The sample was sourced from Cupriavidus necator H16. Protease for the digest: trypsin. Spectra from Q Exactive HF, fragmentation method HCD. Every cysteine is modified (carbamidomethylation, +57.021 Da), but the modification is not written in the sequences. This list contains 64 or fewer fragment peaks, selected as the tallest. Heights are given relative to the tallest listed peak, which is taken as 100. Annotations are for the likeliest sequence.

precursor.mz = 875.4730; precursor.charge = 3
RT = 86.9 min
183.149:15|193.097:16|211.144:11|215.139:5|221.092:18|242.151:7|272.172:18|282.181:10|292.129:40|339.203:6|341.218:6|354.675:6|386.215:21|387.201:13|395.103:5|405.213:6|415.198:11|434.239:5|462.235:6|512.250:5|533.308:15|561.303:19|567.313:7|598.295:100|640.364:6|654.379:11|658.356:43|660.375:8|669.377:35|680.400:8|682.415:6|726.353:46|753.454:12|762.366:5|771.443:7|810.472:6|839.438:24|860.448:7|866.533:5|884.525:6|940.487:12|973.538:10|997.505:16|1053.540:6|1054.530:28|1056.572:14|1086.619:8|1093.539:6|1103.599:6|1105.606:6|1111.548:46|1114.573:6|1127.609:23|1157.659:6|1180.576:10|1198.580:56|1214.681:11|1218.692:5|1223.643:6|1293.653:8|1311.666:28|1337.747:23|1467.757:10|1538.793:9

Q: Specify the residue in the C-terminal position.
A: R = arginine.

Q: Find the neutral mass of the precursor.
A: Neutral mass: 2623.397 Da; formula: (m/z − 1.00728) × 3.

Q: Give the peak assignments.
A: {"y2 +PR": 272.172, "y3 +N": 386.215, "y5 +PD": 598.295, "y6 +Q": 726.353, "y7 +I": 839.438, "y8 +T": 940.487, "y9 +G": 997.505, "y10 +G": 1054.530, "y11 +G": 1111.548, "y12 +S": 1198.580, "y13 +L": 1311.666, "y15 +GV": 1467.757, "y16 +A": 1538.793, "b2 +GY": 221.092, "b3 +A": 292.129, "b4 +L": 405.213, "b5 +G": 462.235, "b6 +V": 561.303, "b7 +V": 660.375, "b9 +AE": 860.448, "b10 +L": 973.538, "b11 +L": 1086.619, "b12 +A": 1157.659, "b13 +G": 1214.681, "y6-H2O++": 354.675, "y11-H2O": 1093.539, "y12-H2O": 1180.576, "y13-H2O": 1293.653, "b4-H2O": 387.201, "a2": 193.097, "a5": 434.239, "a6": 533.308, "int(TI)": 215.139, "int(IQ)": 242.151, "int(IQP)": 339.203, "int(ALGV)": 341.218}

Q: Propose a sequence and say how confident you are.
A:
  GYALGVVAELLAGVLSGGGTIQPDNPR	0.99

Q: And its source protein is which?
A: L-lactate dehydrogenase (ldh, Q07251), residues 234 to 260.

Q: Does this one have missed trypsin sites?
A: No missed sites.

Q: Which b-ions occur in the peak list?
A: b2, b3, b4, b5, b6, b7, b9, b10, b11, b12 and b13.

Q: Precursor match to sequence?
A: The calculated value is m/z 875.4729, and the resulting error is +0.1 ppm.